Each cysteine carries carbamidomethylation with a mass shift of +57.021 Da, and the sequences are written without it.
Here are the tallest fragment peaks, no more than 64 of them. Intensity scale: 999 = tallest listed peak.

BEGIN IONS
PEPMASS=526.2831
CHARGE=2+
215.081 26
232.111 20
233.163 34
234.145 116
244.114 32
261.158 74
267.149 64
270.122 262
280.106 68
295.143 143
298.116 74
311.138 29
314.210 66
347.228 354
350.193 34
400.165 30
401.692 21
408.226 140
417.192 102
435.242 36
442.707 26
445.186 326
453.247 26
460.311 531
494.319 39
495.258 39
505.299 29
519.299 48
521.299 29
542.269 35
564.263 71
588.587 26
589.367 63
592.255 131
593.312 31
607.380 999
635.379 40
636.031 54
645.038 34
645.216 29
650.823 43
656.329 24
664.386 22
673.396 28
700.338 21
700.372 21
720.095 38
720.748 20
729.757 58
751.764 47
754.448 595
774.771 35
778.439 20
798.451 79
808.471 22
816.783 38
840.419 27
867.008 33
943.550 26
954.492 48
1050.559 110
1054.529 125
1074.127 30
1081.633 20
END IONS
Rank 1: (pyro)-EWFFLISK 65%; alternatively (pyro)-EWFFLLSK 10%; alternatively anything else 25%
Observed mass: 1050.552 Da
Fragment annotation (top candidate): 233.163 FL-CO internal; 234.145 y2; 261.158 FL internal; 267.149 FF-CO internal; 270.122 a2; 280.106 b2-H2O; 295.143 FF internal; 298.116 b2; 347.228 y3; 408.226 FFL internal; 417.192 a3; 445.186 b3; 460.311 y4; 564.263 a4; 589.367 y5-H2O; 592.255 b4; 607.380 y5; 754.448 y6

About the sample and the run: Sampled organism(s): Mus musculus. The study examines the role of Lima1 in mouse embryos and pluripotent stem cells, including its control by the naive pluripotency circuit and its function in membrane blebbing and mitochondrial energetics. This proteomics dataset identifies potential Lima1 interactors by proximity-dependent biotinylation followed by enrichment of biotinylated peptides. Experimental condition: treatment: proximity-dependent biotinylation of Lima1 interactors; extract: anti-biotin antibody enrichment of biotinylated peptides. Digestion was done with trypsin. Instrument for these spectra: timsTOF Pro. Fragments with a clear isotope pattern were recalculated as singly charged ions.